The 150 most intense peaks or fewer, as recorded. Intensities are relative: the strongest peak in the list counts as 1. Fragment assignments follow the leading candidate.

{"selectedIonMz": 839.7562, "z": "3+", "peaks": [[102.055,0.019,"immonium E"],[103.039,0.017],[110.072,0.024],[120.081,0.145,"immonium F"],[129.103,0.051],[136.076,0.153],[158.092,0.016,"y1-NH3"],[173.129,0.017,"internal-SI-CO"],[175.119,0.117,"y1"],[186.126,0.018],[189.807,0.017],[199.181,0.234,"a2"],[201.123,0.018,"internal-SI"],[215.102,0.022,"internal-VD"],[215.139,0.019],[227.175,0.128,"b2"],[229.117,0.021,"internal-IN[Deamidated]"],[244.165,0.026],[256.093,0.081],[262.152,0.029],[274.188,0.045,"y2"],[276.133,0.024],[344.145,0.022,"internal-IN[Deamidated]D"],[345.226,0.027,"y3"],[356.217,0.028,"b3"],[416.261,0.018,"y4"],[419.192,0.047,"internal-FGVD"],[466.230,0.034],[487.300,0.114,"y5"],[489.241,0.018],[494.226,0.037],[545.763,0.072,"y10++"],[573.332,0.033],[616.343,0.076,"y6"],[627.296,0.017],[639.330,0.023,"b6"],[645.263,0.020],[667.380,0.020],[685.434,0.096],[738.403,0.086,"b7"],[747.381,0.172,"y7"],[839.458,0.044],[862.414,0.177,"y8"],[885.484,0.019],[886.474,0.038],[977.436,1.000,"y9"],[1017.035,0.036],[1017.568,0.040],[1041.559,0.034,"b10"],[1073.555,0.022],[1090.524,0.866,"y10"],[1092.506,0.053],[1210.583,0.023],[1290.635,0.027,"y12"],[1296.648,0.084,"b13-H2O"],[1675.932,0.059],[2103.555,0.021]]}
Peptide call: IIEEGPVFGVDASIIN[Deamidated]DMEAAAVR
Certainty: very high
Other candidates: none close
Mods: deamidation on N16 | Chemical formula: C110H177N27O38S | Calculated mass: 2516.2469 Da | Error: -0.0 ppm | Source protein: Acetyl-CoA carboxylase, putative (Tb08.10K10.720, Q57YR7) | Neutral mass: 2516.247 Da

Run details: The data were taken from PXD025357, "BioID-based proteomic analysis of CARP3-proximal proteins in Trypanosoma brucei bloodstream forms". The specimen is from Trypanosoma brucei. Sample conditions: material: cells; time: bloodstream form. The digestion used trypsin. Instrument used: Q Exactive. Multiply charged fragments may be listed at their singly charged m/z, since the data were charge-deconvoluted.